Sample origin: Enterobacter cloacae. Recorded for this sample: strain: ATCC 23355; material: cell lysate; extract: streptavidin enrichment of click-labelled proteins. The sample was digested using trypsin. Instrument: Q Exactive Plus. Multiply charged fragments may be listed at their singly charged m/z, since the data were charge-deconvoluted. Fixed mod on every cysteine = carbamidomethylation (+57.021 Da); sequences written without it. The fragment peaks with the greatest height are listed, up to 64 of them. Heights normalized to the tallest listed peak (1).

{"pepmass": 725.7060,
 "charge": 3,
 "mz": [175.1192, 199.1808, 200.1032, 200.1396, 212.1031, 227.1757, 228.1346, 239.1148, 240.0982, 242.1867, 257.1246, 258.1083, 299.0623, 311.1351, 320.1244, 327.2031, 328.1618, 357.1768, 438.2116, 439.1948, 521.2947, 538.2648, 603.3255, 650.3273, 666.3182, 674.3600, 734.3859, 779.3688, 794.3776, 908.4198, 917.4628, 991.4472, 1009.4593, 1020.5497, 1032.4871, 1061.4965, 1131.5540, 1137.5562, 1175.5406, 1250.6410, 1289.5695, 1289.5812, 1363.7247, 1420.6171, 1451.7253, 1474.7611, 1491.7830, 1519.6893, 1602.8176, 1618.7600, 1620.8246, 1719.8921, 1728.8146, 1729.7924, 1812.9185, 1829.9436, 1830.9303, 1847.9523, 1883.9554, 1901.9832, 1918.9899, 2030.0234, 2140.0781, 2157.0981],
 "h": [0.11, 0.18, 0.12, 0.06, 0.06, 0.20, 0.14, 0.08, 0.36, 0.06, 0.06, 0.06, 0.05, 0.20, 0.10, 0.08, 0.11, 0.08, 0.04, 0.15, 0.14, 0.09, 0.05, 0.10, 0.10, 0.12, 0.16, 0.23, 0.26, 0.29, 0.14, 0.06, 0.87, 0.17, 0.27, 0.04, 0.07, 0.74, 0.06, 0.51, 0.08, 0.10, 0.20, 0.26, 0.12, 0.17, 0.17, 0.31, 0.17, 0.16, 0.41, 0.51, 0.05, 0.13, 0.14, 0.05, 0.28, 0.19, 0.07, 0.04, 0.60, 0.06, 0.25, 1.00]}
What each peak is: 175.1192 y1 +R, 650.3273 y5, 779.3688 y6 +E, 908.4198 y7 +E, 1009.4593 y8 +T, 1137.5562 y9 +K, 1250.6410 y10 +L, 1363.7247 y11 +I, 1491.7830 y12 +Q, 1620.8246 y13 +E, 1719.8921 y14 +V, 1847.9523 y15 +Q, 1918.9899 y16 +A, 257.1246 b2 +QQ, 328.1618 b3 +A, 991.4472 y8-18, 1474.7611 y12-17, 1602.8176 y13-18, 1829.9436 y15-18, 1830.9303 y15-17, 2030.0234 y17-17, 239.1148 b2-18, 240.0982 b2-17, 311.1351 b3-17, 438.2116 b4-18, 439.1948 b4-17, 538.2648 b5-17, 666.3182 b6-18, 794.3776 b7-18, 1020.5497 b9-18, 199.1808 internal-IL-28, 200.1032 internal-QA, 200.1396 internal-QV-28, 227.1757 internal-IL, 228.1346 internal-QV, 242.1867 internal-LK, 258.1083 internal-EQ, 357.1768 internal-QVE
ID: QQAQVEQILKTEEEQFAR
P(correct): 0.99
Chemical formula: C93H151N27O33
Intensity explained: 67%
Bonds covered: 13 of 17
Protein match: Alanine--tRNA ligase (alaS, A0A7H8UDQ4)
Residues: 352-369
Protein's organism: Enterobacter cloacae
Order taken from the database: E14-A17